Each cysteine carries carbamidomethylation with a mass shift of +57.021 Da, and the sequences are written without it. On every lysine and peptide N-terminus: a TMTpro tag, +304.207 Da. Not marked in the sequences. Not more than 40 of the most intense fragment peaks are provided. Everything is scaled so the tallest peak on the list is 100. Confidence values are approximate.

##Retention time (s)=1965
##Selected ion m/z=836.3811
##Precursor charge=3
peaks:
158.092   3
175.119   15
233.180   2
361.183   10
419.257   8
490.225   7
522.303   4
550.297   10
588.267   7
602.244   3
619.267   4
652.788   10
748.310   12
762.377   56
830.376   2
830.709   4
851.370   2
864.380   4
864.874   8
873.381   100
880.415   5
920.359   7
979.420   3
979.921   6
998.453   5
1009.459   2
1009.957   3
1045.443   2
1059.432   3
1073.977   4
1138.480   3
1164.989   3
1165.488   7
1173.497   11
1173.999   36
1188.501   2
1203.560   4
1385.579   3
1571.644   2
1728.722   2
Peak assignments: 158.09 y_1-NH3 | 175.12 y_1 | 361.18 y_3 | 419.26 b_1 | 490.23 y_4 | 522.30 a_2 | 550.30 b_2 | 588.27 y_10^2 | 602.24 y_5-NH3 | 619.27 y_5 | 652.79 y_11^2 | 748.31 y_6 | 762.38 b_4 | 830.38 precursor-H2O^3 | 830.71 precursor-NH3^3 | 864.38 y_15-H2O^2 | 864.87 y_15-NH3^2 | 873.38 y_15^2 | 880.42 b_13^2 | 920.36 y_8 | 979.42 y_17^2 | 979.92 y_17^2+i | 1009.46 b_15^2 | 1009.96 b_15^2+i | 1059.43 y_9-NH3 | 1073.98 b_16^2 | 1203.56 b_8 | 1728.72 y_15-NH3
Rank 1: NMPDPTQDEVRGDEEEGER (very high)
Modified residues: only the fixed ones | Molecular formula: C94[13C]7H160N28[15N]2O42S | Mass error: +0.5 ppm | Backbone bonds with an ion: 11 of 18 | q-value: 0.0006 | Neutral mass: 2506.121 Da | Order not fixed by the main ion series: P3-D4, P5-D8, V10-R11, G12-D13, G17-E18

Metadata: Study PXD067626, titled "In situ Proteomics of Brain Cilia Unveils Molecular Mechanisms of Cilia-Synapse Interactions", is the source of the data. Species sampled: Mus musculus. Sample conditions: extract: streptavidin-enriched biotinylated proteins; fraction: fraction 2. The protein sample was treated with trypsin for digestion. Ions fragmented via HCD.